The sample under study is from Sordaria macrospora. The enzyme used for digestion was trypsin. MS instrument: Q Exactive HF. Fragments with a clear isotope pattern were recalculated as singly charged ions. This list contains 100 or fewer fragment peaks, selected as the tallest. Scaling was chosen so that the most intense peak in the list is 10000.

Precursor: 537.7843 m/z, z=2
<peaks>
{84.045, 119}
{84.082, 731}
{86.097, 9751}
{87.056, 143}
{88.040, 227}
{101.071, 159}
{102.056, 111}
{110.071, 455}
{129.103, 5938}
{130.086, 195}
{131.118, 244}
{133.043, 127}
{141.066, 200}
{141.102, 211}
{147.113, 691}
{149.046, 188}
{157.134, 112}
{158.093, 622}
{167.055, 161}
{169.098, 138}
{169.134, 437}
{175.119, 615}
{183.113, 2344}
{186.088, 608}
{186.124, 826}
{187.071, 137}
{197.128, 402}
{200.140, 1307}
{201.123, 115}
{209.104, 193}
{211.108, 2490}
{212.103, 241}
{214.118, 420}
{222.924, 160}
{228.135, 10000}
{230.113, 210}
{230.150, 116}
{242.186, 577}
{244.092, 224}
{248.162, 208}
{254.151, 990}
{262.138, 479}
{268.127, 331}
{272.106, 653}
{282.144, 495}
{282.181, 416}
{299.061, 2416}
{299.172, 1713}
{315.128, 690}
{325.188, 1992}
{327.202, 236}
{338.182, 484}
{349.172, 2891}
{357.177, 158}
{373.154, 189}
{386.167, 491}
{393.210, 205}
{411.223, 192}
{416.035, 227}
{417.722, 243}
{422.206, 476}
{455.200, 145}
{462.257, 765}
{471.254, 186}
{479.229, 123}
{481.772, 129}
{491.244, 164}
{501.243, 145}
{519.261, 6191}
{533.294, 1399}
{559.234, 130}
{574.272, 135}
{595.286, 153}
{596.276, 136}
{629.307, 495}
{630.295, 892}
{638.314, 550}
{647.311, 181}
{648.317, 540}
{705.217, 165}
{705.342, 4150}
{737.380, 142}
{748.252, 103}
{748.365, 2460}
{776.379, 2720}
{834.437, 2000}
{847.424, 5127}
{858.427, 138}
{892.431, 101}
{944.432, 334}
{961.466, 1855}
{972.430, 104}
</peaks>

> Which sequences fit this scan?
1) INVTQPC(pam)TK | very likely, 90%

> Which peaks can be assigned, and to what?
84.045	Q-NH3 immonium
84.082	K-NH3 immonium
86.097	L/I immonium
87.056	N immonium
101.071	Q immonium
129.103	y1-H2O
130.086	y1-NH3
147.113	y1
183.113	internal VT-H2O
186.124	internal NV-CO
200.140	a2
201.123	internal VT
211.108	b2-NH3
212.103	internal TQ-H2O
214.118	internal NV
228.135	b2
230.113	internal TQ
230.150	y2-H2O
248.162	y2
272.106	internal PC(pam)
327.202	b3
373.154	internal PC(pam)T
411.223	b4-NH3
422.206	y3
501.243	y4-H2O
519.261	y4
629.307	y5-H2O
630.295	y5-NH3
647.311	y5
748.365	y6
847.424	y7
944.432	y8-NH3
961.466	y8

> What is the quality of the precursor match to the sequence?
The mass error is +0.1 ppm, as the calculated m/z is 537.7842.

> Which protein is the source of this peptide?
Pyruvate carboxylase (SMACR_05967, A0A8S8ZUM7), residues 504 to 512.

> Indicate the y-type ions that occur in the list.
y1, y2, y3, y4, y5, y6, y7 and y8.

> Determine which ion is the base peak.
The ion b2 accounts for m/z 228.135: the first 2 residues (IN), charge 1+.